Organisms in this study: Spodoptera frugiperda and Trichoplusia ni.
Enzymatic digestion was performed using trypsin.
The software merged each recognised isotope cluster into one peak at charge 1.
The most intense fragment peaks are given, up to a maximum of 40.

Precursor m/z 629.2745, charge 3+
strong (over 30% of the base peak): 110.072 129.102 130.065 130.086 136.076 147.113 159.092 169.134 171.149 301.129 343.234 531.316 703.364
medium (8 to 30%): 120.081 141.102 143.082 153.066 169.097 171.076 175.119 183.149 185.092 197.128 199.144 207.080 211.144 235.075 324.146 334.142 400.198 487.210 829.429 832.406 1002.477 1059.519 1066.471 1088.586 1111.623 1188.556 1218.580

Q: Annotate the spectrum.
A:
- y(3), 343.234
- y(1), 147.113
- imm. H, 110.072
- y(1)-H2O, 129.102
- imm. Y, 136.076
- y(7), 703.364
- y(1)-NH3, 130.086
- imm. W, 159.092
- internal YH, 301.129
- internal PV-CO, 169.134
- y(5), 531.316
- b(2), 235.075
- y(10)-CH4SO, 1002.477
- internal PV, 197.128
- y(8), 832.406
- a(2), 207.080
- y(11)-CH4SO, 1188.556
- internal YHW, 487.210
- b(3), 334.142
- b(2)-CH4SO, 171.076
- y(10), 1066.471
- internal HW, 324.146
- internal VYH, 400.198

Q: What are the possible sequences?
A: M[+15.9949]SVYHWSM[+15.9949]EGDSTPVK [99%]

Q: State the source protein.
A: Clathrin heavy chain (LOC118274453, A0A9R0EXF0, Spodoptera frugiperda), residues 132 to 147 (other genes whose proteins hold it: 2).

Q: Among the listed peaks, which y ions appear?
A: y1, y3, y5, y7, y8 and y10.